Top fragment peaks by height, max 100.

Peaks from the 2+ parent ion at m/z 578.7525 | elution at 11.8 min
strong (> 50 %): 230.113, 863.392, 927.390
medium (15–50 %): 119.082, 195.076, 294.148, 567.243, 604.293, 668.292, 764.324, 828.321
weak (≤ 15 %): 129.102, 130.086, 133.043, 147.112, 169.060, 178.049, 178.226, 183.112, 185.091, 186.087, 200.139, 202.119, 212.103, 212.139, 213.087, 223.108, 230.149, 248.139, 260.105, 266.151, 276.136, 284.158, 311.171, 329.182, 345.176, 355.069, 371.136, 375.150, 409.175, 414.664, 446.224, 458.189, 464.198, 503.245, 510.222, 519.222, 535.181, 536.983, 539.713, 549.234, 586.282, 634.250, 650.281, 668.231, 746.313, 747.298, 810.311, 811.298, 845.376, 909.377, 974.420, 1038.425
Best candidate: TQVC(cam)TGTDM(ox)K
Probability: 99%
Next best: none close
Elemental formula: C44H77N13O19S2
Mass error: +0.4 ppm
Intensity explained: 83%
Bonds covered: 8 of 9
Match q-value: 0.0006
Taxon: Homo sapiens
Annotation:
ion	m/z
y1-H2O+	129.102
y1-NH3+	130.086
imm(C(cam))	133.043
y1+	147.112
a2+	202.119
b2-H2O+	212.103
b2-NH3+	213.087
b2+	230.113
y2-CH4SO+	230.149
internal VC(cam)	260.105
y2-H2O+	276.136
y2+	294.148
b3-H2O+	311.171
b3+	329.182
y3-CH4SO+	345.176
internal TGTD	375.150
y3+	409.175
y7++	414.664
y4-CH4SO+	446.224
y8++	464.198
y5-CH4SO+	503.245
y4+	510.222
y9-H2O++	519.222
y5-H2O+	549.234
y5+	567.243
y6-CH4SO+	604.293
y6-H2O+	650.281
y6+	668.292
y7-CH4SO+	764.324
y7-H2O+	810.311
y7-NH3+	811.298
y7+	828.321
y8-CH4SO+	863.392
y8-H2O+	909.377
y8+	927.390
y9-NH3+	1038.425

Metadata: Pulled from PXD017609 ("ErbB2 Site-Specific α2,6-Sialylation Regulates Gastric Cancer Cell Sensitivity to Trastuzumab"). The sample comes from Homo sapiens. ErbB2 immunoprecipitation, SDS-PAGE, ~185 kDa band excised, reduced, alkylated, in-gel trypsin digestion; nanoLC C18 on Orbitrap Fusion Lumos, top-10 DDA with HexNAc oxonium ion (m/z 204.087) triggered stepped HCD and CID. Conditions of this sample: material: ErbB2 immunoprecipitate, gel band. Digestion was done with trypsin. The fragmentation method was HCD.